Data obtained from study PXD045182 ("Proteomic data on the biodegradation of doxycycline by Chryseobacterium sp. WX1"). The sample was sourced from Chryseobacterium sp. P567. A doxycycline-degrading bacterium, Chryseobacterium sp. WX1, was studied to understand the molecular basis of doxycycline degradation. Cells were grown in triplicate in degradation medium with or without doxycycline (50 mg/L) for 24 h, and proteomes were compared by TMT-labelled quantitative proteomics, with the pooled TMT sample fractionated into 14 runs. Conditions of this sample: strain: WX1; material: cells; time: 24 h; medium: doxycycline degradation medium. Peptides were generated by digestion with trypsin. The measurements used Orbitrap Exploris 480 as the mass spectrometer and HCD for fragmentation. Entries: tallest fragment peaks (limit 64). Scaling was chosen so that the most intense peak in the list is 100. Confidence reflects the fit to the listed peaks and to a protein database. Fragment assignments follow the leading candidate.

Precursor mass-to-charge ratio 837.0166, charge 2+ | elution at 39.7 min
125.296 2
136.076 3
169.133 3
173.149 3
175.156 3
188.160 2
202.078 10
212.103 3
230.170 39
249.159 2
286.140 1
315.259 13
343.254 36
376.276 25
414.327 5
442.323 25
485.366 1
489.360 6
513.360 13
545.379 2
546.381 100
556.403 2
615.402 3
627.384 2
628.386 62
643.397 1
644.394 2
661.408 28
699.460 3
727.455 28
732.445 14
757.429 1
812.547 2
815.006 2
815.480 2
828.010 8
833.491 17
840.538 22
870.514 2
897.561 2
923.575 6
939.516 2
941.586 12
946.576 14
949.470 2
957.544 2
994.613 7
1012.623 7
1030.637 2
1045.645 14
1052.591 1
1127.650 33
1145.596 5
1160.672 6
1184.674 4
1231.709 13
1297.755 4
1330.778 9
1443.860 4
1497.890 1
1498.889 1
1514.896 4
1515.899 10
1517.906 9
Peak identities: 376.276 is y1 +K[TMT6plex], 489.360 is y2 +I, 546.381 is y3 +G, 661.408 is y4 +N[Deamidated], 732.445 is y5 +A, 833.491 is y6 +T, 946.576 is y7 +L, 1045.645 is y8 +V, 1160.672 is y9 +D, 1231.709 is y10 +A, 1330.778 is y11 +V, 343.254 is b1 +[TMT6plex]-L, 442.323 is b2 +V, 513.360 is b3 +A, 628.386 is b4 +D, 727.455 is b5 +V, 840.538 is b6 +L, 941.586 is b7 +T, 1012.623 is b8 +A, 1127.650 is b9 +N[Deamidated], 1184.674 is b10 +G, 1297.755 is b11 +I, 643.397 is y4-H2O, 815.480 is y6-H2O, 923.575 is b7-H2O, 994.613 is b8-H2O, 315.259 is a1, 414.327 is a2, 485.366 is a3, 699.460 is a5, 812.547 is a6, 828.010 is precursor-H2O²⁺, 286.140 is int. VAD, 230.170 is cleaved tag
Match: [TMT6plex]-LVADVLTAN[Deamidated]GIK[TMT6plex]
Reliability: near certain, 99%
Chemical formula: C70[13C]8H135N15[15N]2O22
Theoretical neutral mass: 1672.0177 Da
Error: +0.6 ppm
Explained intensity: 86%
Bonds covered: 11 of 11
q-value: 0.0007
Measured neutral mass: 1672.019 Da
Residues whose order the peaks leave open: none